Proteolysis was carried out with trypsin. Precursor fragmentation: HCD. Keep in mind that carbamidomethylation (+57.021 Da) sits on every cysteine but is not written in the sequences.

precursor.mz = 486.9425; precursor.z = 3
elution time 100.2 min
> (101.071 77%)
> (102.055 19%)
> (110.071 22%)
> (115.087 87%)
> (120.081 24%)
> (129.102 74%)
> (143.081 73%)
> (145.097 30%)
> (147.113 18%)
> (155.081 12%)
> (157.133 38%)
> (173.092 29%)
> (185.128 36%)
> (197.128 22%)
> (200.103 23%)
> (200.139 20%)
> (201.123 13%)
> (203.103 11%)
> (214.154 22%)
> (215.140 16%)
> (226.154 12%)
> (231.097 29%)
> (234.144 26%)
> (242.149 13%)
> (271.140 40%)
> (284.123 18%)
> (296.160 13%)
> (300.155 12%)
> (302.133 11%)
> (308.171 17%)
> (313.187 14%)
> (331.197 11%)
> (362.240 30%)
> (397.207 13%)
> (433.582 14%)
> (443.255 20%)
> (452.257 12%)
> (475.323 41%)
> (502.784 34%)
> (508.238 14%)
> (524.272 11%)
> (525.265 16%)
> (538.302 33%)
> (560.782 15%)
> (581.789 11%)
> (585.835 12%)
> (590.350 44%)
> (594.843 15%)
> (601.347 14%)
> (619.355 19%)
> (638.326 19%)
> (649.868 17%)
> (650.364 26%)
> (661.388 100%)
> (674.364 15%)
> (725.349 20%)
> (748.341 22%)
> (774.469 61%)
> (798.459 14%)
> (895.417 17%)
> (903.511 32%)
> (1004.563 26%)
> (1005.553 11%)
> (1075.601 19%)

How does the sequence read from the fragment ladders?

Precursor m/z 486.9425 at 3+ works out to 1457.806 Da neutral mass.

y ladder as read from the C-terminus, with water plus a proton (19.018) as the base:
y1 147.113: +128.095 = K
y2 234.144: +87.031 = S
y3 362.240: +128.096 = K
y4 475.323: +113.083 = L/I
y5 590.350: +115.027 = D
y6 661.388: +71.038 = A
y7 774.469: +113.081 = L/I
y8 903.511: +129.042 = E
y9 1004.563: +101.052 = T
y10 1075.601: +71.038 = A
From the last y ion to the intact peptide (MH+): 383.21 = a stretch of undetermined residues

b series, reading in from the N-terminus, initial value a proton (1.007):
b2 143.081: +142.074 = a mass that would fit A + A
b3 271.140: +128.059 = Q

Given the precursor mass, the b ion at 271.140 and the y ion at 1075.601 break bonds that are 113.08 apart: L/I

Reading, N- to C-terminus: {142.074}QLATELADLKSK (unresolved stretches are given as masses). L is written for L/I.

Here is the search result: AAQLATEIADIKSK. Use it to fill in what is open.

142.074 = AA (calculated 142.074)
The whole peptide comes to 1457.809 Da, against 1457.806 measured.

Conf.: very high
Peaks accounted for: imm Q = 101.071; imm E = 102.055; a2 = 115.087; y1-H2O = 129.102; b2 = 143.081; int(AT-CO) = 145.097; y1 = 147.113; int(AT-H2O) = 155.081; int(LA-CO) = 157.133; int(AT) = 173.092; int(LA) = 185.128; int(AQ) = 200.103; int(TE-CO) = 203.103; int(QL-CO) = 214.154; int(TE) = 231.097; y2 = 234.144; int(QL) = 242.149; b3 = 271.140; int(ATE-H2O) = 284.123; int(IAD) = 300.155; int(ATE) = 302.133; int(AQL) = 313.187; y6(2+) = 331.197; y3 = 362.240; y8-H2O(2+) = 443.255; y8(2+) = 452.257; y4 = 475.323; y9(2+) = 502.784; y10(2+) = 538.302; y11-H2O(2+) = 585.835; y5 = 590.350; y11(2+) = 594.843; y12-H2O(2+) = 649.868; y12-NH3(2+) = 650.364; y6 = 661.388; y7 = 774.469; y8 = 903.511; y9 = 1004.563; y10 = 1075.601